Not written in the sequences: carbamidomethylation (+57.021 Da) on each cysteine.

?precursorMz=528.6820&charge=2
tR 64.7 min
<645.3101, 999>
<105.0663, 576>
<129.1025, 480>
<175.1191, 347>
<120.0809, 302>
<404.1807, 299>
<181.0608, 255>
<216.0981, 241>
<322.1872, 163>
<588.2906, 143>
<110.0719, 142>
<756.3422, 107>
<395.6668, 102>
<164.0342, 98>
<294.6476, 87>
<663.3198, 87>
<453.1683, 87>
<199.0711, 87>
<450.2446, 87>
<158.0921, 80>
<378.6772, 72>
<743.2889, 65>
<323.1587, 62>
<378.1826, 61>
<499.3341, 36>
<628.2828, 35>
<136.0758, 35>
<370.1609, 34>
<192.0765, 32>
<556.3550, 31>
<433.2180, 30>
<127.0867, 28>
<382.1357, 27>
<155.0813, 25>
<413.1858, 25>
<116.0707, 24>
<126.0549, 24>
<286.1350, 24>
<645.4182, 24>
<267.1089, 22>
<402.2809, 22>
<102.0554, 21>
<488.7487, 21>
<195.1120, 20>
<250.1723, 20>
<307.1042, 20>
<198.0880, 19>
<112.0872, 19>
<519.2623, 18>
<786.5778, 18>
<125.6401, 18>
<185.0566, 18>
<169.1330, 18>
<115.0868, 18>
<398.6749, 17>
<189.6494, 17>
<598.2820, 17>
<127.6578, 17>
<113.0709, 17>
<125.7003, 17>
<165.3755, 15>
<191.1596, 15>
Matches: {"SQGS(+79.97)S(+79.97)QFR": "moderate, 70%", "S(+79.97)QGSS(+79.97)QFR": "very low, 20%", "S(+79.97)QGS(+79.97)SQFR": "very low, 5%"}
The fragments leave the site open.
What each peak is for the leading candidate:
<645.3101, 999> [?]
<105.0663, 576> [?]
<129.1025, 480> [?]
<175.1191, 347> [y(1)]
<120.0809, 302> [imm F]
<404.1807, 299> [?]
<181.0608, 255> [?]
<216.0981, 241> [b(2)]
<322.1872, 163> [y(2)]
<588.2906, 143> [?]
<110.0719, 142> [?]
<756.3422, 107> [?]
<395.6668, 102> [?]
<164.0342, 98> [?]
<294.6476, 87> [?]
<663.3198, 87> [?]
<453.1683, 87> [?]
<199.0711, 87> [b(2)-NH3]
<450.2446, 87> [y(3)]
<158.0921, 80> [y(1)-NH3]
<378.6772, 72> [?]
<743.2889, 65> [y(6)-H3PO4]
<323.1587, 62> [?]
<378.1826, 61> [?]
<499.3341, 36> [?]
<628.2828, 35> [?]
<136.0758, 35> [?]
<370.1609, 34> [?]
<192.0765, 32> [?]
<556.3550, 31> [?]
<433.2180, 30> [y(3)-NH3]
<127.0867, 28> [?]
<382.1357, 27> [?]
<155.0813, 25> [?]
<413.1858, 25> [?]
<116.0707, 24> [?]
<126.0549, 24> [?]
<286.1350, 24> [?]
<645.4182, 24> [?]
<267.1089, 22> [?]
<402.2809, 22> [?]
<102.0554, 21> [?]
<488.7487, 21> [?]
<195.1120, 20> [?]
<250.1723, 20> [?]
<307.1042, 20> [?]
<198.0880, 19> [b(2)-H2O]
<112.0872, 19> [imm R-NH3]
<519.2623, 18> [y(4)-H3PO4]
<786.5778, 18> [?]
<125.6401, 18> [?]
<185.0566, 18> [?]
<169.1330, 18> [?]
<115.0868, 18> [?]
<398.6749, 17> [?]
<189.6494, 17> [?]
<598.2820, 17> [?]
<127.6578, 17> [?]
<113.0709, 17> [?]
<125.7003, 17> [?]
<165.3755, 15> [?]
<191.1596, 15> [?]

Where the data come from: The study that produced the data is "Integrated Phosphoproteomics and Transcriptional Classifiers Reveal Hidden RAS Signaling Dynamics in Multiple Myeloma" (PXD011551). Source organism: Homo sapiens. Conditions of this sample: health: multiple myeloma; strain: MM.1S; extract: phosphopeptide enrichment (Fe3+-IMAC). The peptides result from digestion with trypsin. Spectra from Q Exactive Plus, fragmentation method HCD.